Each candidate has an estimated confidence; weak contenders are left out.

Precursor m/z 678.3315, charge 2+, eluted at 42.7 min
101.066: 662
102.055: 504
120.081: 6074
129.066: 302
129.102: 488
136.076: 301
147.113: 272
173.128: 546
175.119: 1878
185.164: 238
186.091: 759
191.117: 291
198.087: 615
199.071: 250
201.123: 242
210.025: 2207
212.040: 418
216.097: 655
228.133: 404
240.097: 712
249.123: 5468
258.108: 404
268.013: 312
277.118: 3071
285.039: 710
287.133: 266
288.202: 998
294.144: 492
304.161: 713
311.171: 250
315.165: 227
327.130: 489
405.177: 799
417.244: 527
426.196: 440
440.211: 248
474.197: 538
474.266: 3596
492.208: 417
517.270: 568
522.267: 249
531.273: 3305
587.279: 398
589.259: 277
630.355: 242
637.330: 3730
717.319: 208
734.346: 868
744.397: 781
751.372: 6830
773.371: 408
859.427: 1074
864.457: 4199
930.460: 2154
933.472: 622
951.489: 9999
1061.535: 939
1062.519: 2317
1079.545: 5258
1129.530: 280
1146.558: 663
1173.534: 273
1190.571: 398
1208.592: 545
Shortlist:
- FEQSLNYGLER	almost certain
PTMs: none; Calculated monoisotopic mass: 1354.6517 Da; Error: -2.4 ppm; Share of listed intensity explained: 80%; Backbone bonds with an ion: 10 of 10; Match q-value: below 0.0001; Protein's organism: Sordaria macrospora; Order not shown by the fragments: none
Interpreted peaks: 175.119 is y1, 304.161 is y2, 417.244 is y3, 474.266 is y4, 637.330 is y5, 751.372 is y6, 864.457 is y7, 951.489 is y8, 1079.545 is y9, 1208.592 is y10, 277.118 is b2, 405.177 is b3, 492.208 is b4, 287.133 is y2-17, 734.346 is y6-17, 933.472 is y8-18, 1061.535 is y9-18, 1062.519 is y9-17, 531.273 is y9-18(2+), 1190.571 is y10-18, 474.197 is b4-18, 587.279 is b5-18, 249.123 is a2, 173.128 is internal SL-28, 198.087 is internal QS-18, 201.123 is internal SL, 216.097 is internal QS, 228.133 is internal LN, 240.097 is internal EQ-18, 258.108 is internal EQ, 315.165 is internal SLN, 102.055 is imm E, 120.081 is imm F, 136.076 is imm Y

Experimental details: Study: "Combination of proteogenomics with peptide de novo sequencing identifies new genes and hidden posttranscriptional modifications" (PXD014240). Species sampled: Sordaria macrospora. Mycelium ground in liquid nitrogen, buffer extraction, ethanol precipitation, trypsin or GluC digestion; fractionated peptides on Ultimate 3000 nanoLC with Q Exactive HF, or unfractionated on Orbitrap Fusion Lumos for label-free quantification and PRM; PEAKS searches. Recorded for this sample: strain: R19027 (wild type); genotype: wild type; genome: PRJNA391581; material: mycelium; time: 7 days; medium: BMM liquid medium; method: trypsin digestion, pH 8. Enzyme: trypsin.